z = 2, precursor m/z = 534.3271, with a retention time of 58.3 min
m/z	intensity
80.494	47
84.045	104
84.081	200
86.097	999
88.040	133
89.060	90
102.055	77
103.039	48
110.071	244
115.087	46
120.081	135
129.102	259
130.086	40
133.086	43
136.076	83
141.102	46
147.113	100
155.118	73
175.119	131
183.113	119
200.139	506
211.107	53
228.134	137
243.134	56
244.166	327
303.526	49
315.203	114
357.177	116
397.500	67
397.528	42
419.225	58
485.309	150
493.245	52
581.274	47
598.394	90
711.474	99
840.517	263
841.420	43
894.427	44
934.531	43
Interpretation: NLELLGLAPK - 0.99
Error: +0.9 ppm; Matched intensity: 69%; Source protein: Large ribosomal subunit protein uL18m (A0A3Q0KU59); Residues: 41-50; Taxon: Schistosoma mansoni; Order not fixed by the main ion series: N1-L2, G6-L7
Ions assigned:
ion	m/z
y1	147.113
y2	244.166
y3	315.203
y5	485.309
y6	598.394
y7	711.474
y8	840.517
b2	228.134
b3	357.177
y1-H2O	129.102
y1-NH3	130.086
b2-NH3	211.107
a2	200.139
int(LE)	243.134
imm E-H2O	84.045
imm K-NH3	84.081
imm L/I	86.097
imm E	102.055

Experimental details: The analysed material came from Schistosoma mansoni. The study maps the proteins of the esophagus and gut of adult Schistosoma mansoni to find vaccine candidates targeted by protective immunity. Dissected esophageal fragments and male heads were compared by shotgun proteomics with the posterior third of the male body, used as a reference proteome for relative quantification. The sample: material: esophageal fragment; time: adult, 45 days after mouse infection. Peptides were generated by digestion with trypsin.